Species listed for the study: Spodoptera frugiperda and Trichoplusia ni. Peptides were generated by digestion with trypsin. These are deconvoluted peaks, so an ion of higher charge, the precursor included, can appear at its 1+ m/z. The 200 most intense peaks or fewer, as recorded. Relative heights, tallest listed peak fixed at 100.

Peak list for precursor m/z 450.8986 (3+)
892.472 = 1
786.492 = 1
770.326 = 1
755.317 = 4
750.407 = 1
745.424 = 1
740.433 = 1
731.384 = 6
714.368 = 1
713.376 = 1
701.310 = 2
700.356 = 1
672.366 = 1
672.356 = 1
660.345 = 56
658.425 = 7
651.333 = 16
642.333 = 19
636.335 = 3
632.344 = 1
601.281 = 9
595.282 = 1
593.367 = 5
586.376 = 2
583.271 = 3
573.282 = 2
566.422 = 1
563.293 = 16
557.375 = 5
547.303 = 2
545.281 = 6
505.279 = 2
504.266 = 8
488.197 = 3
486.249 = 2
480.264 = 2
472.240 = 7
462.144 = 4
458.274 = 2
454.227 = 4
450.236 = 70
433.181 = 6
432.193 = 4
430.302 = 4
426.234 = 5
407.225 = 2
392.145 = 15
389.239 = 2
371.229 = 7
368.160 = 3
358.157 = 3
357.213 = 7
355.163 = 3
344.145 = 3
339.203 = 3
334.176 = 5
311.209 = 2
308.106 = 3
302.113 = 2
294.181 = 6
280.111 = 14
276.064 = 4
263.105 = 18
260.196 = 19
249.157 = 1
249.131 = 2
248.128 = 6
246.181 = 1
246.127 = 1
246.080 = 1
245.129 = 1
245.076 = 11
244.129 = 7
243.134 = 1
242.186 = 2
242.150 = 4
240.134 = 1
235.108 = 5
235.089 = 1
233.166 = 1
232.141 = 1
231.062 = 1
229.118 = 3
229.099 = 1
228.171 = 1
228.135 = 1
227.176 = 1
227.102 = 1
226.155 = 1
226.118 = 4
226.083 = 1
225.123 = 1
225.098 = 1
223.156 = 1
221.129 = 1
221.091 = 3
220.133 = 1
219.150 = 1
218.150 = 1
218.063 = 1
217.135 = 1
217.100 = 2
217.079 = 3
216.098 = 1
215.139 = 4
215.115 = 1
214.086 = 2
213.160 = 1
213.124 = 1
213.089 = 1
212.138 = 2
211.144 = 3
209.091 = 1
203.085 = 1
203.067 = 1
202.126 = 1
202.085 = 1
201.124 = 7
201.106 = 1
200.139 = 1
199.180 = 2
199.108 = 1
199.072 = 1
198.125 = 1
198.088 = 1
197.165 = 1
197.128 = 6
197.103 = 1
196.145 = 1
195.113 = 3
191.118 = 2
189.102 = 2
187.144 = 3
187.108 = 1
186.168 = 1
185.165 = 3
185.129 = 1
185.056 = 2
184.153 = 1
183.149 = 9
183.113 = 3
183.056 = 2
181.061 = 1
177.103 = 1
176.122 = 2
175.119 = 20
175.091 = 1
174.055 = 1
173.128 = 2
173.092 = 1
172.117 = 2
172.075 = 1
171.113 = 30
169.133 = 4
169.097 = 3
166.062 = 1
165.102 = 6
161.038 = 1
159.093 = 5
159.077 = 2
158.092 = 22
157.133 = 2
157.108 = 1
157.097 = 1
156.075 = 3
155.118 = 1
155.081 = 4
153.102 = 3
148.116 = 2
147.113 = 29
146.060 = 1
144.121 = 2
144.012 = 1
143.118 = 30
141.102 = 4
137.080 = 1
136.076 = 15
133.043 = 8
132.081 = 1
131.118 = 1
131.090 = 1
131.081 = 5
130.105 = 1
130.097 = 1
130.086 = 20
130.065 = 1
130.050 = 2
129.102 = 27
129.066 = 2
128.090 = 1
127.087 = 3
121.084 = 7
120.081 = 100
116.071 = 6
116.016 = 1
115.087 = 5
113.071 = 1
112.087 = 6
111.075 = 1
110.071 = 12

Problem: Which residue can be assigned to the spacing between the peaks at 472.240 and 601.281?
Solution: Observed difference: 129.041. Matching residue: glutamate (E). Residue mass: 129.043.

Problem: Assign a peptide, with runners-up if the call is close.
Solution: KDIDEVFDEIK - near certain, 99%

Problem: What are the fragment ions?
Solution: 120.08 -> Imm-F | 121.08 -> Imm-F 13C | 129.10 -> y1-H2O | 130.09 -> y1-NH3 | 147.11 -> y1 | 148.12 -> y1 13C | 226.12 -> b2-H2O | 227.10 -> b2-NH3 | 242.19 -> y2-H2O | 244.13 -> b2 | 245.13 -> b2 13C | 260.20 -> y2 | 339.20 -> b3-H2O | 344.15 -> int DID | 357.21 -> b3 | 371.23 -> y3-H2O | 389.24 -> y3 | 392.15 -> int FDE | 454.23 -> b4-H2O | 472.24 -> b4 | 504.27 -> y4 | 545.28 -> y9-H2O^2 | 583.27 -> b5-H2O | 601.28 -> b5 | 651.33 -> y5 | 672.36 -> a6 | 700.36 -> b6 | 750.41 -> y6

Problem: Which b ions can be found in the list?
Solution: b2, b3, b4, b5 and b6.

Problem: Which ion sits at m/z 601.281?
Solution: m/z 601.281 represents b5, namely the first 5 residues (KDIDE), charge 1+.

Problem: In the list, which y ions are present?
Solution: y1, y2, y3, y4, y5 and y6.